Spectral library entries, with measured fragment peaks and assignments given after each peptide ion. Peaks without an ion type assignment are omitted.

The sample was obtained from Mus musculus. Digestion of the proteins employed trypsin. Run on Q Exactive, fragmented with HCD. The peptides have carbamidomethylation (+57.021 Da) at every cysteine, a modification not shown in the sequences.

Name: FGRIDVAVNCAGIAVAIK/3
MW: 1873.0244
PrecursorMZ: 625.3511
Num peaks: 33
129.10 20 y1-18
130.09 12 y1-17
133.04 9 imm C(cam)
143.12 12 int. VA-28
147.11 17 y1
157.13 6 int. IA-28
171.11 10 int. VA
185.13 5 int. IA
214.12 8 int. VN
242.15 12 int. AGI
260.20 9 y2
275.08 12 int. NC
313.19 6 int. AGIA
331.23 18 y3
346.12 5 int. NCA
380.21 6 b7^2
429.75 7 b8^2
430.30 10 y4
486.77 5 b9^2
501.34 28 y5
566.78 11 b10^2
589.31 21 b5
614.43 11 y6
671.45 75 y7
688.38 23 b6
731.42 9 a7
742.49 43 y8
759.42 100 b7
858.48 49 b8
902.51 20 y9
972.53 22 b9
999.54 9 y10-17
1016.56 27 y10
Certainty: firm, 99%